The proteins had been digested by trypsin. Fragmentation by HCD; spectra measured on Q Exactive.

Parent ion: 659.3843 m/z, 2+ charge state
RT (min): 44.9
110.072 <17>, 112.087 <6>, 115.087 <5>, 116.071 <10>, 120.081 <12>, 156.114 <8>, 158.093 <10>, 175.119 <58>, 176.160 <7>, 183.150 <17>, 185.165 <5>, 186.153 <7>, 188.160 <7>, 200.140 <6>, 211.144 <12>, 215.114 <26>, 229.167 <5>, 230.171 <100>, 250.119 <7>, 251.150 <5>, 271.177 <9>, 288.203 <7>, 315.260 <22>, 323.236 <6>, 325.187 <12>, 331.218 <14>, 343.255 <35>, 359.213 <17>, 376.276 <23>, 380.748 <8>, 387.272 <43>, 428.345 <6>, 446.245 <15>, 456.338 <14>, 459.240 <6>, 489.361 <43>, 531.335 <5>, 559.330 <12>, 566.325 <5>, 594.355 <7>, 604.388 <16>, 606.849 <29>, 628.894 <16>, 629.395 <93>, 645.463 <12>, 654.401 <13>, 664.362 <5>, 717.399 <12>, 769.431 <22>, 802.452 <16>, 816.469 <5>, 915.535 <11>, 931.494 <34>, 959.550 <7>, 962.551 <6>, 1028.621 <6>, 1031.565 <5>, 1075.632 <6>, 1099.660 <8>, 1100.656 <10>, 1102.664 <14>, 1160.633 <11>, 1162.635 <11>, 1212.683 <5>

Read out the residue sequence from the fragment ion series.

Neutral precursor mass: 1316.754 Da, from m/z 659.3843 at charge 2+.

y-ion ladder, read starting at the C-terminus, from H2O plus a proton (19.018):
y1 175.119: +156.101 = R
y2 288.203: +113.084 = L/I
y3 387.272: +99.069 = V
y ion 959.550: +572.278 = residues not identified by this step
Beyond the last y ion, up to the whole peptide (MH+): 358.21 = E with the terminal +229.16

b ions read from the N-terminal end; the starting point is a proton (1.007):
b1 359.213: +358.206 = E with the terminal +229.16
b2 446.245: +87.032 = S
b3 559.330: +113.085 = L/I
b5 717.399: +158.069 = perhaps A + S, or G + T (order unknown)
b6 816.469: +99.070 = V
b7 931.494: +115.025 = D
The gap from the last b ion to the whole peptide (MH+, less water) is 368.26, which corresponds to residues not identified by this step

From these steps alone: [+229.1629]-ESL[158.069 Da]VDVLR. L = Leu or Ile.

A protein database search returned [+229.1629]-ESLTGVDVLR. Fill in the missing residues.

Gap 158.069 -> TG (158.069)
The whole peptide comes to 1316.750 Da, against 1316.754 measured.

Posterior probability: 99%
What each peak is:
175.119  y(1) +R
288.203  y(2) +L
387.272  y(3) +V
959.550  y(9)
359.213  b(1) +[+229.1629]-E
446.245  b(2) +S
559.330  b(3) +L
717.399  b(5) +TG
816.469  b(6) +V
931.494  b(7) +D
158.093  y(1)-NH3
271.177  y(2)-NH3
331.218  a(1)
531.335  a(3)
112.087  imm R-NH3
230.171  whole tag